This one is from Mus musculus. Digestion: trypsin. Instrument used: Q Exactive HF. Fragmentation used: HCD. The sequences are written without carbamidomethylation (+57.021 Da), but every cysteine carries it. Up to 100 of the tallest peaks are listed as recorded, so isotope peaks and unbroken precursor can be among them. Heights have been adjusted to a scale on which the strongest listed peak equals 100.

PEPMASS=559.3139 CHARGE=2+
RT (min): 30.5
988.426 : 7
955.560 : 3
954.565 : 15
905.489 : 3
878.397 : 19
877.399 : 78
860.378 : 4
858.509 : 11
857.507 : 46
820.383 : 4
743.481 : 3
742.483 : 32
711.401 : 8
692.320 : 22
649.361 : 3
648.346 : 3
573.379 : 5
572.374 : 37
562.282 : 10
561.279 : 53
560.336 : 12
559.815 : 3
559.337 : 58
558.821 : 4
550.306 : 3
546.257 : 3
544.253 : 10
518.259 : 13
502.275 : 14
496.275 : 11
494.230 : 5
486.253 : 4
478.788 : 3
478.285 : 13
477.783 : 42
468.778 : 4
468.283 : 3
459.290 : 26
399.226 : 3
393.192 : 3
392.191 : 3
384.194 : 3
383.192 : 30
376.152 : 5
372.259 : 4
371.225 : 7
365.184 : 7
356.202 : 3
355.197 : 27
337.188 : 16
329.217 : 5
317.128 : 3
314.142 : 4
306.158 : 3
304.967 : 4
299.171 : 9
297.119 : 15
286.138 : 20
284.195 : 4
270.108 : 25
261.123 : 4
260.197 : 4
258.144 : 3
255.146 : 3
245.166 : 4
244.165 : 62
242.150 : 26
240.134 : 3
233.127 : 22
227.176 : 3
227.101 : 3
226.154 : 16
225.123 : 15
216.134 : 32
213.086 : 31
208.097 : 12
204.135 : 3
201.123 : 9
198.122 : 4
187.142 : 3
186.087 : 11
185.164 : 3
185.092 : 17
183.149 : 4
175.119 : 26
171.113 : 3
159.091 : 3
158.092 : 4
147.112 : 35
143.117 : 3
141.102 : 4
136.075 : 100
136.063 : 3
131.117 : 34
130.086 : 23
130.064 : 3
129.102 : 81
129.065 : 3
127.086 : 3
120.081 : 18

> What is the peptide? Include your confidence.
YPDGIISKPK
Posterior probability: 99%

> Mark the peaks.
147.112: y1
244.165: y2
372.259: y3
459.290: y4
572.374: y5
742.483: y7
857.507: y8
954.565: y9
477.783: y9^2
261.123: b2
376.152: b3
546.257: b5
129.102: y1-H2O
130.086: y1-NH3
226.154: y2-H2O
468.778: y9-H2O^2
233.127: a2
518.259: a5
550.306: p-H2O^2
270.108: internal PDG
284.195: internal GII
286.138: internal DGI
329.217: internal ISK
371.225: internal GIIS
383.192: internal PDGI
399.226: internal DGII
496.275: internal PDGII
136.075: Imm-Y
245.166: y2 13C
384.194: internal PDGI 13C
478.285: y9^2 13C
478.788: y9^2 13C2
573.379: y5 13C
743.481: y7 13C
858.509: y8 13C
955.560: y9 13C
Likely co-fragmented peptide: LQGQMPASMR/2 at m/z 559.77, with y1 175.119, b2 242.150, b3 299.171, y2 306.158, y3 393.192, y5 561.279, y6 692.320, y7 820.383, y8 877.399